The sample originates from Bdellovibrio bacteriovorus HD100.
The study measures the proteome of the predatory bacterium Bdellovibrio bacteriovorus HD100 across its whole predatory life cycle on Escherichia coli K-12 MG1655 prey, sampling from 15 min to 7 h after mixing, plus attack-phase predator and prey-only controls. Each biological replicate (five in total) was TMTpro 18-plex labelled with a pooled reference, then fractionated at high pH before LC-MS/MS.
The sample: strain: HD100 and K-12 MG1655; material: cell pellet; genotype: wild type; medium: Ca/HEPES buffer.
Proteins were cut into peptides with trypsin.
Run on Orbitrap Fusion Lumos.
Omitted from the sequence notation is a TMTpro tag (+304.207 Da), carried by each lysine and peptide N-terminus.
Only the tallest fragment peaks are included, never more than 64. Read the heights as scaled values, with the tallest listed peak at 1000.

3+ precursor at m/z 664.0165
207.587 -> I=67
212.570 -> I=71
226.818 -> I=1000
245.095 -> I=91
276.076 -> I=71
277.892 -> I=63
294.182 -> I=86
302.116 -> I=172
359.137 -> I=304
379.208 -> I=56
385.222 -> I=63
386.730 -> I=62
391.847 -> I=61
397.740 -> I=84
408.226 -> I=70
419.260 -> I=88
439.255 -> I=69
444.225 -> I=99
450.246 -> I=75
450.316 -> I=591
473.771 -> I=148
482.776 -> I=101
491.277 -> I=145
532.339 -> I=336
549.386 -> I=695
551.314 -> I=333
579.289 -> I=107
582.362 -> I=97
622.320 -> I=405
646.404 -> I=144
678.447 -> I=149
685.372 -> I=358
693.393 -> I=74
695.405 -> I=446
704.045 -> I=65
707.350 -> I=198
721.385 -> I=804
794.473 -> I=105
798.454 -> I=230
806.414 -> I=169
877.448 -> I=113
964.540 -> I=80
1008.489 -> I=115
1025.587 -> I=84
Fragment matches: 379.21 y3+ +FGR | 450.25 y4+ +A | 579.29 y5+ +E | 707.35 y6+ +Q | 806.41 y7+ +V | 877.45 y8+ +A | 1008.49 y9+ +M | 419.26 b1+ +N | 532.34 b2+ +L | 695.41 b3+ +Y | 794.47 b4+ +V | 964.54 b6-H2O+
Proposed sequence: NLYVTSMAVQEAFGR
Reliability: confident, 99%
Chemical formula: C82[13C]7H141N21[15N]2O26S
Theoretical neutral mass: 1989.0314 Da
Precursor error: -1.9 ppm
Bond coverage: 11 of 14
From protein: Putative fibronectin/fibrinogen-binding protein (Bd1021, Q6MP44)
Protein positions: 87-101
Organism: Bdellovibrio bacteriovorus
Measured neutral mass: 1989.028 Da
Order not fixed by the main ion series: T5-S6, F13-R15